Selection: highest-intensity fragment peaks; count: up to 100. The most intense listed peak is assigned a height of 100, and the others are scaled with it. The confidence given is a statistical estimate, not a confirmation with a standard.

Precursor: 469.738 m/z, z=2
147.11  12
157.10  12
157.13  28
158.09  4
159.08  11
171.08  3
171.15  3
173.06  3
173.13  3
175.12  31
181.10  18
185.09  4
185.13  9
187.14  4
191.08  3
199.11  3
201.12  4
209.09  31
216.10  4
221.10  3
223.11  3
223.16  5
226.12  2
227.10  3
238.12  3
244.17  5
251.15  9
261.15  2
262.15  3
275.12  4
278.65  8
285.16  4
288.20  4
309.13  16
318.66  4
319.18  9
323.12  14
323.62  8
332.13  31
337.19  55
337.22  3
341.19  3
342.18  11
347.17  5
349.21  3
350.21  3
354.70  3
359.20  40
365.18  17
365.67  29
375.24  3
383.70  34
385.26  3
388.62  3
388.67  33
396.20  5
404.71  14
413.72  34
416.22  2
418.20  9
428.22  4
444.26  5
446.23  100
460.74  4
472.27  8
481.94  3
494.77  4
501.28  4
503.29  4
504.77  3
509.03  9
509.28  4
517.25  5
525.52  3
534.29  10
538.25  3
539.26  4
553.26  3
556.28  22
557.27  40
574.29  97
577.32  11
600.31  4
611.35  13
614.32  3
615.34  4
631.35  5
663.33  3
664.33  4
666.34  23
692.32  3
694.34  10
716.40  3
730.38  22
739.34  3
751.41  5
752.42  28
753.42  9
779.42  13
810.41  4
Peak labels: 157.10 is int GV, 158.09 is y1-NH3, 175.12 is y1, 181.10 is a2, 185.09 is int SP, 191.08 is b2-H2O, 209.09 is b2, 216.10 is int QS, 238.12 is a3, 262.15 is y2, 278.65 is y5-H2O++, 285.16 is int GVQ, 337.19 is y6++, 341.19 is y3-H2O, 342.18 is y3-NH3, 347.17 is b4-H2O, 359.20 is y3, 365.18 is b4, 428.22 is y4-H2O, 446.23 is y4, 556.28 is y5-H2O, 557.27 is y5-NH3, 574.29 is y5, 730.38 is y7, 810.41 is y8-NH3
Putative peptide: [-17.0265]-QPGVQSPSR
Estimated confidence: near certain
PTMs: cyclisation to pyroglutamate on the N-terminus
Molecular formula: C39H63N13O14
Theoretical neutral mass: 937.4617 Da
Share of listed intensity explained: 48%
Bond coverage: 7 of 8
Taxon: Rattus norvegicus
Precursor neutral mass: 937.461 Da
Order not fixed by the main ion series: Q1-P2

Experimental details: The sample analysed here came from Rattus norvegicus. The proteins were cleaved with trypsin. Instrument = Q Exactive; fragmentation = HCD.